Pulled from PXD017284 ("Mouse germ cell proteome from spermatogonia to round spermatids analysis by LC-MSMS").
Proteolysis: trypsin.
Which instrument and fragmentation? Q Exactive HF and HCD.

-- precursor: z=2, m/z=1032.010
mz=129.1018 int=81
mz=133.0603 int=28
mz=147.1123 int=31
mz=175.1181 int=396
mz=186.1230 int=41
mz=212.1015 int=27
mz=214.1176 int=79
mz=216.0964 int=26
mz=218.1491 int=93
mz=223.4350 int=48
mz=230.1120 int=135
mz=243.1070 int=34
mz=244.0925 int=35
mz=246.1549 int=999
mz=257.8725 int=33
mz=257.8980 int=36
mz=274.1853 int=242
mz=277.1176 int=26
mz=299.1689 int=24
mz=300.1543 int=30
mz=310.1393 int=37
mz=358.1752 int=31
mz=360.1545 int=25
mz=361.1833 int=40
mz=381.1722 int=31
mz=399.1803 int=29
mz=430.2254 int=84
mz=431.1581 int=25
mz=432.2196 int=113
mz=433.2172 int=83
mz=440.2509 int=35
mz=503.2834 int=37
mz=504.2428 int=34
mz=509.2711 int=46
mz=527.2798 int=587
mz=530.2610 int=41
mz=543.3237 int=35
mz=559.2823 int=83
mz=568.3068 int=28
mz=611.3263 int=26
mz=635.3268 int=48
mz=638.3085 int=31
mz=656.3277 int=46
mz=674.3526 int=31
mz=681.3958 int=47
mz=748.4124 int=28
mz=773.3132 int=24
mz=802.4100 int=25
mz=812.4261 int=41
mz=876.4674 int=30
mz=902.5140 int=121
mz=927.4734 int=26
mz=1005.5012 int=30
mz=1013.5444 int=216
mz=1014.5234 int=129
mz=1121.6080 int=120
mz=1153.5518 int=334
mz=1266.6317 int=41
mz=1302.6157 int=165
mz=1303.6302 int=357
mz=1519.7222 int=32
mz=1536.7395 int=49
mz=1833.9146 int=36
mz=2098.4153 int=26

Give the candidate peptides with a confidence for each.
NVVGQHLQEMGTIEPPDAK (99%)

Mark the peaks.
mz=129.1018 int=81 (y1-H2O)
mz=133.0603 int=28 (?)
mz=147.1123 int=31 (y1)
mz=175.1181 int=396 (?)
mz=186.1230 int=41 (a2)
mz=212.1015 int=27 (?)
mz=214.1176 int=79 (b2)
mz=216.0964 int=26 (?)
mz=218.1491 int=93 (y2)
mz=223.4350 int=48 (?)
mz=230.1120 int=135 (?)
mz=243.1070 int=34 (?)
mz=244.0925 int=35 (?)
mz=246.1549 int=999 (?)
mz=257.8725 int=33 (?)
mz=257.8980 int=36 (?)
mz=274.1853 int=242 (?)
mz=277.1176 int=26 (?)
mz=299.1689 int=24 (?)
mz=300.1543 int=30 (?)
mz=310.1393 int=37 (int PPD)
mz=358.1752 int=31 (?)
mz=360.1545 int=25 (?)
mz=361.1833 int=40 (?)
mz=381.1722 int=31 (int PPDA)
mz=399.1803 int=29 (?)
mz=430.2254 int=84 (y4)
mz=431.1581 int=25 (?)
mz=432.2196 int=113 (?)
mz=433.2172 int=83 (?)
mz=440.2509 int=35 (?)
mz=503.2834 int=37 (?)
mz=504.2428 int=34 (?)
mz=509.2711 int=46 (y5-H2O)
mz=527.2798 int=587 (y5)
mz=530.2610 int=41 (?)
mz=543.3237 int=35 (?)
mz=559.2823 int=83 (?)
mz=568.3068 int=28 (?)
mz=611.3263 int=26 (?)
mz=635.3268 int=48 (b6)
mz=638.3085 int=31 (y6-H2O)
mz=656.3277 int=46 (y6)
mz=674.3526 int=31 (?)
mz=681.3958 int=47 (?)
mz=748.4124 int=28 (b7)
mz=773.3132 int=24 (?)
mz=802.4100 int=25 (?)
mz=812.4261 int=41 (?)
mz=876.4674 int=30 (b8)
mz=902.5140 int=121 (?)
mz=927.4734 int=26 (y9)
mz=1005.5012 int=30 (b9)
mz=1013.5444 int=216 (?)
mz=1014.5234 int=129 (?)
mz=1121.6080 int=120 (?)
mz=1153.5518 int=334 (?)
mz=1266.6317 int=41 (?)
mz=1302.6157 int=165 (?)
mz=1303.6302 int=357 (?)
mz=1519.7222 int=32 (b14-NH3)
mz=1536.7395 int=49 (b14)
mz=1833.9146 int=36 (?)
mz=2098.4153 int=26 (?)

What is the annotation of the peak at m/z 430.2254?
It is y4 at m/z 430.2254: the last 4 residues (PDAK), charge 1+.